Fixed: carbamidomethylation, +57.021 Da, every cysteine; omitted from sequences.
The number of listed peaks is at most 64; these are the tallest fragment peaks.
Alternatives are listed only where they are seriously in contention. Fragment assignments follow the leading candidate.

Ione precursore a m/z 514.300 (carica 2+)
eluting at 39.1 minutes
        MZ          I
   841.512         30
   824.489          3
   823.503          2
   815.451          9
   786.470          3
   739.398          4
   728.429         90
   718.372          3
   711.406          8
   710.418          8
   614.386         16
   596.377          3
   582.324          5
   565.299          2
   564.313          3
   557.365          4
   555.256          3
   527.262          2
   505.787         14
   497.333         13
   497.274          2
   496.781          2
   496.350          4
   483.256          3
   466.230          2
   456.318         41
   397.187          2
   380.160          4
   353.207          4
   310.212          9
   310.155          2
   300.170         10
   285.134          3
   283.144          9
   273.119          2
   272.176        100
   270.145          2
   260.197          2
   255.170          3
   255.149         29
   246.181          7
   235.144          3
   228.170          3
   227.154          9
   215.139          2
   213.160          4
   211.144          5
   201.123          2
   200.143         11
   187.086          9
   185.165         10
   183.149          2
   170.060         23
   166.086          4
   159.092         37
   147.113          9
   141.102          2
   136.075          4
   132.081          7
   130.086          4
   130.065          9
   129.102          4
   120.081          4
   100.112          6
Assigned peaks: 147.11 -> y1 | 246.18 -> y2 | 456.32 -> y4 | 557.37 -> y5 | 614.39 -> y6 | 728.43 -> y7 | 841.51 -> y8 | 300.17 -> b2 | 129.10 -> y1-H2O | 130.09 -> y1-NH3 | 228.17 -> y2-H2O | 596.38 -> y6-H2O | 710.42 -> y7-H2O | 711.41 -> y7-NH3 | 823.50 -> y8-H2O | 824.49 -> y8-NH3 | 397.19 -> b3-NH3 | 555.26 -> b5-NH3 | 272.18 -> a2 | 505.79 -> precursor-NH3²⁺ | 183.15 -> int. PL-CO | 185.17 -> int. LV-CO | 211.14 -> int. PL | 213.16 -> int. LV | 273.12 -> int. NGT | 310.21 -> int. PLV | 159.09 -> W immonium
Possible identities:
1. WINGTPLVK (secure)
PTMs: none; Share of listed intensity explained: 67%; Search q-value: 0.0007; Protein match: Serum amyloid P-component (APCS, P02743); Organism: Homo sapiens; Peptide ends: one end was not made by the enzyme

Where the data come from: In terms of species, the sample is from Homo sapiens. Cleaved with trypsin. Spectra from Orbitrap Fusion Lumos, fragmentation method HCD.